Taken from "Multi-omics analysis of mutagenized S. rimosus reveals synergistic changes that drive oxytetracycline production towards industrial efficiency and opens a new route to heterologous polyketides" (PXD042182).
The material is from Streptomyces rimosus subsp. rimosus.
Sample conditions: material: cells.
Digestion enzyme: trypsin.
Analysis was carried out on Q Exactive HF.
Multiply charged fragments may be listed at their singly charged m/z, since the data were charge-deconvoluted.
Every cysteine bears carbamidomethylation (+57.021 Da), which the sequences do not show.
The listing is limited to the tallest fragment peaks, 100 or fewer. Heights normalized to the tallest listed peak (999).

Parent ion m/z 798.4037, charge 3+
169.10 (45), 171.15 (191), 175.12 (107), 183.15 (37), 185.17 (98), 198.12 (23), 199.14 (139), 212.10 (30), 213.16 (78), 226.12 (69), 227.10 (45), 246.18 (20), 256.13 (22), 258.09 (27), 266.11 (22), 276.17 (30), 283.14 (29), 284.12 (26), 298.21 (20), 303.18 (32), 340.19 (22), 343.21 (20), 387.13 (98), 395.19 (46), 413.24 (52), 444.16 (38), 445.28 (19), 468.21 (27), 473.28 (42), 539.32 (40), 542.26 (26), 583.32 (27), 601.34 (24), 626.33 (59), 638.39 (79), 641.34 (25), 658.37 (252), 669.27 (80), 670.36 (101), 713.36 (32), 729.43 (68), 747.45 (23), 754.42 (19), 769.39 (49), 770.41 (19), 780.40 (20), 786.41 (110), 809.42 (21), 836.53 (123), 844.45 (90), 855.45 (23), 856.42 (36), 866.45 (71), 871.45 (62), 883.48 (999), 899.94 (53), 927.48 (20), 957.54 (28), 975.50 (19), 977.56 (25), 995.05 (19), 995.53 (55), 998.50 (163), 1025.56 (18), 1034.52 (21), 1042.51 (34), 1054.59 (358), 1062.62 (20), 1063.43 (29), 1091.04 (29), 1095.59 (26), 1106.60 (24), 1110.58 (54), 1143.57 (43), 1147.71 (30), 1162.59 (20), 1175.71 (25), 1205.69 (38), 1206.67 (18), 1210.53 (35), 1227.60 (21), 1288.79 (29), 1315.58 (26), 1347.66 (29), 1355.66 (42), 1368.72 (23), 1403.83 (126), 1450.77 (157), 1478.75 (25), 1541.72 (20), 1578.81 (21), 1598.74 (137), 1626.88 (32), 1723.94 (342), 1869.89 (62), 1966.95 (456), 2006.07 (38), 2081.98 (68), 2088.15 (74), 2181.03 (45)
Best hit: VIVDPASLGGEPDSEGRLPEAER
Posterior probability: 0.99
Modified residues: none; Chemical formula: C101H165N29O38; Monoisotopic mass: 2392.1870 Da; Bond coverage: 11 of 22; From protein: Prolyl tripeptidyl peptidase (ptpA3, A0ABY3ZBN1); Location: 89-111; Organism: Streptomyces rimosus; Observed mass: 2392.189 Da; Stretches of unproven order: V1-I2, G10-E11, P12-D13, S14-E22
What each peak is: y1 175.12, a2 185.17, b2 213.16, y16^2 856.42, y17^2 899.94, y21^2 1091.04, y10 1143.57, y12 1355.66, y14 1541.72, y15 1598.74, y18 1869.89, y19 1966.95, y20 2081.98, y21 2181.03
Looks chimeric with: CPEGPQPPAEFKPIDGGGLAQVK [z=3] - y2 246.18, b2 258.09, b3 387.13, b4 444.16, y4 445.28, b6 669.27, y8 729.43, y9 844.45, y10 957.54, y11 1054.59, b11 1210.53, y16 1626.88, y17 1723.94, y20 2006.07